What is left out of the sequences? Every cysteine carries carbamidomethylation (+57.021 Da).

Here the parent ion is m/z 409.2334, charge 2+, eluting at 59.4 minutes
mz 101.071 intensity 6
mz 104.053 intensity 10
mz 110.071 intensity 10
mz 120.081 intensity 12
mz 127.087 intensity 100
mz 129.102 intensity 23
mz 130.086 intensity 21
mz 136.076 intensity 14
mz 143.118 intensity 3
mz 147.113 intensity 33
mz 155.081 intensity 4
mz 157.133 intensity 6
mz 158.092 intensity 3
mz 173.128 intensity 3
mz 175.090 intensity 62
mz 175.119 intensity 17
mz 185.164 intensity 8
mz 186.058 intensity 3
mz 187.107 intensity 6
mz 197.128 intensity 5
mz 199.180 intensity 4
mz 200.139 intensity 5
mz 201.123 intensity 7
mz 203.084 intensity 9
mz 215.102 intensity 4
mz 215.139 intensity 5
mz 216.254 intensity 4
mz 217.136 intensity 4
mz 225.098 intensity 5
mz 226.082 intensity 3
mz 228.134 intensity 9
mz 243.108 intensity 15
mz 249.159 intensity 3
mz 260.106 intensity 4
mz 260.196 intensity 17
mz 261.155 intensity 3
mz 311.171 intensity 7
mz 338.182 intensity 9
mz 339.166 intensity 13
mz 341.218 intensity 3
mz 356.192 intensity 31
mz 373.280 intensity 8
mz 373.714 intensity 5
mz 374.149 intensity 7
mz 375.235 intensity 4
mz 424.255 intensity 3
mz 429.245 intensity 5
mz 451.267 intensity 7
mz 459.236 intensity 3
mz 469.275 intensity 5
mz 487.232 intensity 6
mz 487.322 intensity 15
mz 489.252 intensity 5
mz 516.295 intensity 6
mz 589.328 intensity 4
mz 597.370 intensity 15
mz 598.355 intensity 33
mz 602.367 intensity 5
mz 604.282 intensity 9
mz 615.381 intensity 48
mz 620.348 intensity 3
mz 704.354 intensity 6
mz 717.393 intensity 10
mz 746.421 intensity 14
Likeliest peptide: AMQNLIK
Confidence: 75%
Lower-ranked matches: AMQNLLK, probability 25%
The sequence fits with Ile and with Leu.
Measured neutral mass: 816.452 Da
Fragment ions under the best match:
ion	m/z
a2	175.09
y5	615.38
y1	147.11
y5-NH3	598.36
int QNL	356.19
y1-H2O	129.10
y1-NH3	130.09
y2	260.20
y4	487.32
y6	746.42
M immonium	104.05
b2	203.08
y3	373.28
int MQN	374.15
Q immonium	101.07
int MQNL	487.23
int QNLI	469.28
y6²⁺	373.71
int NLI	341.22

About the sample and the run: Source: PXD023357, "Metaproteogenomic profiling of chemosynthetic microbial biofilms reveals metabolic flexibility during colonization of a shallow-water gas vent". The sample: organism: microbial mat metagenome (Epsilon- and Gammaproteobacteria); material: filamentous microbial biofilm; setting: shallow-water marine gas vent, about 3 m depth; extract: total protein, Laemmli buffer and urea, in-gel trypsin digest; method: label-free nanoLC-MS/MS, C18, Q Exactive HF, data-dependent acquisition. Digestion was done with trypsin.